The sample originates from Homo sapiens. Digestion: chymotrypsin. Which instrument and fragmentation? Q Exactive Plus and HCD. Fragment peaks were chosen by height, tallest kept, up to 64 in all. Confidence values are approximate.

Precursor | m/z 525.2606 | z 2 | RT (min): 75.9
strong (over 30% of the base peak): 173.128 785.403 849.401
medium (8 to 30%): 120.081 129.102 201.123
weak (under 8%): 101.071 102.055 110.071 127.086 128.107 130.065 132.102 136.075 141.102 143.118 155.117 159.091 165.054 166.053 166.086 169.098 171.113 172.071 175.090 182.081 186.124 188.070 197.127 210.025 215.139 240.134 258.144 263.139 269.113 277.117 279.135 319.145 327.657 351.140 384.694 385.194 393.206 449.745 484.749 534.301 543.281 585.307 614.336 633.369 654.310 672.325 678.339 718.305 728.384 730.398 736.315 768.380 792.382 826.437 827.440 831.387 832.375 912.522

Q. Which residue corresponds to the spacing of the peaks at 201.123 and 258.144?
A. The observed gap, 57.021, agrees with the residue mass of glycine (G), 57.021.

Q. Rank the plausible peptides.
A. SLGNGRWM[+15.9949]L, near certain, 99%

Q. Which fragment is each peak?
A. 132.102 (y1) | 143.118 (internal LG-CO) | 159.091 (immonium W) | 171.113 (internal LG) | 172.071 (internal GN) | 173.128 (a2) | 201.123 (b2) | 215.139 (y2-CH4SO) | 240.134 (b3-H2O) | 258.144 (b3) | 279.135 (y2) | 385.194 (internal GNGR) | 585.307 (b6) | 614.336 (y5-CH4SO) | 678.339 (y5) | 728.384 (y6-CH4SO) | 785.403 (y7-CH4SO) | 792.382 (y6) | 832.375 (y7-NH3) | 849.401 (y7)

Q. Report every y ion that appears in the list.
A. y1, y2, y5, y6 and y7.